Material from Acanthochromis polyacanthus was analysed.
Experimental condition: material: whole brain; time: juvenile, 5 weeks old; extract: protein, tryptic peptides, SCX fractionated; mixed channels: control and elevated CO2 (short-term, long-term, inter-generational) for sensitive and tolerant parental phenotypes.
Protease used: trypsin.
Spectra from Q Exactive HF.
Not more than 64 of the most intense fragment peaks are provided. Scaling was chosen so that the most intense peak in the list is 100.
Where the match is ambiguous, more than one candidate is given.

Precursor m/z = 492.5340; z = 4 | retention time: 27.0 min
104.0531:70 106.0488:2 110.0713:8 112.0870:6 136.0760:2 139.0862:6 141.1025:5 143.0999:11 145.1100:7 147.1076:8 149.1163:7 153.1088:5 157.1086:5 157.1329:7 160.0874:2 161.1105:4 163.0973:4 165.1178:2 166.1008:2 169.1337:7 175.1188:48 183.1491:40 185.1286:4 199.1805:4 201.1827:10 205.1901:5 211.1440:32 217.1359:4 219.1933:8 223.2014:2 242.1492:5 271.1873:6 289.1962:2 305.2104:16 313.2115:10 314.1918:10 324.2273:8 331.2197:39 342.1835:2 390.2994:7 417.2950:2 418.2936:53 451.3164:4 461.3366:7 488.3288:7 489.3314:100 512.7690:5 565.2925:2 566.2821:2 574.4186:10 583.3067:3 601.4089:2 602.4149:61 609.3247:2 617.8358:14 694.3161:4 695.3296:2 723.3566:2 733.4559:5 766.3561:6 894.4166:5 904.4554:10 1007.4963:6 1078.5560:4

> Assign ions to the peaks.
{"b2": 489.3314, "imm. M": 104.0531, "b3": 602.4149, "b1": 418.2936, "y1": 175.1188, "internal-PL-CO": 183.1491, "y2": 331.2197, "internal-PL": 211.1440, "whole tag": 305.2104, "y10(2+)": 617.8358, "y2-H2O": 313.2115, "y2-NH3": 314.1918, "a3": 574.4186, "imm. H": 110.0713, "internal-PLL": 324.2273, "internal-AL-CO": 157.1329, "a1": 390.2994, "a2": 461.3366, "imm. R-NH3": 112.0870, "y6-NH3": 766.3561, "y8-NH3": 1007.4963, "internal-LQ": 242.1492, "y1-H2O": 157.1086, "y7-NH3": 894.4166, "y8(2+)": 512.7690, "b4": 733.4559, "internal-AL": 185.1286, "y4": 583.3067, "y4-NH3": 566.2821, "y8(3+)": 342.1835, "y10-NH3(2+)": 609.3247, "y5-NH3": 695.3296, "y4-H2O": 565.2925}

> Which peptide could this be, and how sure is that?
(+304.21)-IALMPLLQAEHDRR
Estimated confidence: 99%
Alternative assignments: -

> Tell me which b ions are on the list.
b1, b2, b3 and b4.

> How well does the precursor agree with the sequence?
Theory gives m/z 492.5345; the error is then -1.0 ppm.

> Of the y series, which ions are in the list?
y1, y2, y4, y8 and y10.